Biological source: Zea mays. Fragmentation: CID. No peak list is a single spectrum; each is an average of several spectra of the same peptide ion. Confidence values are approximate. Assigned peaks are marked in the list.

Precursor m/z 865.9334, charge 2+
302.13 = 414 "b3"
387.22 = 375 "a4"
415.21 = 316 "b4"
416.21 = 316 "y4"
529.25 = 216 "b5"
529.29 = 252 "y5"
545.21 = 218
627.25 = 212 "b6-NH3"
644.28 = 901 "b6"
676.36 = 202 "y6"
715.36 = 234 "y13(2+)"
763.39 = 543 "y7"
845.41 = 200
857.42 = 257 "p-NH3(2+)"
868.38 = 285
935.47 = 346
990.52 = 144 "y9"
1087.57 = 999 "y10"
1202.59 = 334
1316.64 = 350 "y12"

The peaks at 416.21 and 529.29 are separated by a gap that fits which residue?
The separation is 113.08, consistent with leucine or isoleucine (L/I) at residue mass 113.08.

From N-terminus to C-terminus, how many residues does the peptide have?
16 residues in total.

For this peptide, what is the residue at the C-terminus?
It is lysine (K).

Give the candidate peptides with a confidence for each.
1. VSDINDPNLSFLGDPK [almost certain]

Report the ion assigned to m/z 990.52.
Assignment for m/z 990.52: y9, i.e. the last 9 residues (NLSFLGDPK), charge 1+.

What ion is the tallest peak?
Assignment for m/z 1087.57: y10, i.e. the last 10 residues (PNLSFLGDPK), charge 1+.

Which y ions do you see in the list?
y4, y5, y6, y7, y9, y10, y12 and y13.

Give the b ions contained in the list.
b3, b4, b5 and b6.